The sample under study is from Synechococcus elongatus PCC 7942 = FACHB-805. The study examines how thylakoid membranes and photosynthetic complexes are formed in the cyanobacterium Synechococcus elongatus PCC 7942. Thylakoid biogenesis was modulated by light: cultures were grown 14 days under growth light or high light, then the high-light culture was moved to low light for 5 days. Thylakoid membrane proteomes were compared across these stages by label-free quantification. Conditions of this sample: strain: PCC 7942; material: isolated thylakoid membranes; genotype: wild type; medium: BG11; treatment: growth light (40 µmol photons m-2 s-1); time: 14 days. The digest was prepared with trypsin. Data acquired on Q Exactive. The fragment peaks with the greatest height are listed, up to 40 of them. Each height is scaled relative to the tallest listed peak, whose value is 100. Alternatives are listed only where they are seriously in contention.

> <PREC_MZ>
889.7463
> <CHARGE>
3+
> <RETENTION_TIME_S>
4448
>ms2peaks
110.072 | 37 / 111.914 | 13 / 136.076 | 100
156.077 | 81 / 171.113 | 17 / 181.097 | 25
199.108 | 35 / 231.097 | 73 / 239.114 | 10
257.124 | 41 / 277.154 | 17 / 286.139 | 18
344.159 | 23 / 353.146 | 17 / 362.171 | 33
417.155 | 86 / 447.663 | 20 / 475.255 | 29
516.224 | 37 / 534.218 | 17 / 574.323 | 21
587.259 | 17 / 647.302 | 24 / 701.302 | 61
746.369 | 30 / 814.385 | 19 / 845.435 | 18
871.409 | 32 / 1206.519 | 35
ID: GDPTYLVVESSEAIGDYGINAVC[+57.0215]TH
Confidence: confident
Modifications: carbamidomethylation on C23
Calculated monoisotopic mass: 2666.2170 Da
Error: +0.0 ppm
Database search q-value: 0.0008
Stretches of unproven order: G1-Y5, E9-I14, G15-Y17
Fragment annotation:
mz,ion
110.072,immonium H
136.076,immonium Y
156.077,y1
171.113,int IG
181.097,int PT-H2O
199.108,int PT
239.114,y2-H2O
257.124,y2
277.154,int YL
286.139,int IGD
344.159,int PTY-H2O
353.146,b4-H2O
362.171,int PTY
417.155,y3
475.255,int PTYL
516.224,y4
534.218,b5
574.323,int PTYLV
587.259,y5
647.302,b6
701.302,y6
746.369,b7
814.385,y7
845.435,b8
871.409,y8
1206.519,y11